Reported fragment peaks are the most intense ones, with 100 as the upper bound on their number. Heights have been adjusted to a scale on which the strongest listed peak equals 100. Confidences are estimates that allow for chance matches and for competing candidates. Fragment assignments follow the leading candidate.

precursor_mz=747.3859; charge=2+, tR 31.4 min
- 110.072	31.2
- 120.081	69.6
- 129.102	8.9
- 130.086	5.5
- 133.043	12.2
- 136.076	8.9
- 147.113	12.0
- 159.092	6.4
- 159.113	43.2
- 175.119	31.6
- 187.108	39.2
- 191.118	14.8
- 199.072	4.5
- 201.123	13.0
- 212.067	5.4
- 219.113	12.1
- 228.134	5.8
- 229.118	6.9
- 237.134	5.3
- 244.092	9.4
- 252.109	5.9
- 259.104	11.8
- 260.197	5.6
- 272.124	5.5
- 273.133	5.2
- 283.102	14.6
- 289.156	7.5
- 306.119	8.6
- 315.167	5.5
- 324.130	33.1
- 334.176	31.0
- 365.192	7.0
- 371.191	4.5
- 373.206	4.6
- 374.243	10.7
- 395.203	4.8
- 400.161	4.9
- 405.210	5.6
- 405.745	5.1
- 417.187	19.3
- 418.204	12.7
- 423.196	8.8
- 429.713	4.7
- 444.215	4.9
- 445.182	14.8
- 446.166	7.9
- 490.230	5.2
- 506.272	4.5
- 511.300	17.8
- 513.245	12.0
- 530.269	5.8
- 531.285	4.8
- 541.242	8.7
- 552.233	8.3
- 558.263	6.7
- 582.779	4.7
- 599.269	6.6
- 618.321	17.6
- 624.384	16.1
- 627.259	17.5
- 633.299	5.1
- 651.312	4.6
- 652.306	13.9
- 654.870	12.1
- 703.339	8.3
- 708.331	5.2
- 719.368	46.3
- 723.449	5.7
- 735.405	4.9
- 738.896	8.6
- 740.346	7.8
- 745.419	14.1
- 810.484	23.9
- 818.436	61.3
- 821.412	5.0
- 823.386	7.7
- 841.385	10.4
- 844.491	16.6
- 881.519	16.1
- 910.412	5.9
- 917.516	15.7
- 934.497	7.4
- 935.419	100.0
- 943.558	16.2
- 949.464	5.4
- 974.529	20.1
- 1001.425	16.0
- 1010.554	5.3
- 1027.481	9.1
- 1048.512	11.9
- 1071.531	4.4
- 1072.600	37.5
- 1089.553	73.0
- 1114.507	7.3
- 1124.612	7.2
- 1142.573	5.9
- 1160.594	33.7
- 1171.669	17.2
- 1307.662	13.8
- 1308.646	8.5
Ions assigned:
- imm F, 120.081
- a(2), 159.113
- y(1), 175.119
- b(2), 187.108
- AN[+0.9840]G internal, 244.092
- N[+0.9840]GV internal, 272.124
- b(3), 334.176
- N[+0.9840]GVV internal, 371.191
- b(4), 405.210
- y(3), 418.204
- y(4), 531.285
- y(5), 618.321
- y(6), 719.368
- y(7), 818.436
- y(9), 974.529
- y(10), 1089.553
- y(11)-H2O, 1142.573
- y(11), 1160.594
- y(12), 1307.662
Proposed peptide: SVFAN[+0.9840]GVVTSIQDR
How sure: almost certain
Modifications: deamidation on N5
Molecular formula: C64H104N18O23
Mass error: +3.4 ppm
Bonds covered: 10 of 13
Species: Homo sapiens
Precursor neutral mass: 1492.757 Da
Order not shown by the fragments: S1-V2, G6-V7, Q12-D13
Probable co-eluting peptide: EGHVEVVSELLQR/2 at m/z 747.90, with b(3) 324.130, b(4) 423.196, b(6) 651.312, y(6) 745.419, y(7) 844.491, y(8) 943.558, y(9) 1072.600, y(10) 1171.669

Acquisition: Species: Homo sapiens. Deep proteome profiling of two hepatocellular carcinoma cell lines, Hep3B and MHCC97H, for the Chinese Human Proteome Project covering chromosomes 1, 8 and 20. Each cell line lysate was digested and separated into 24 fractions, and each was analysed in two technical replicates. Recorded for this sample: run type: fraction series; strain: Hep3B; material: cells; health: hepatocellular carcinoma; method: Q Exactive, data-dependent LC-MS/MS; fraction: fraction 4. Fragmentation was carried out by HCD.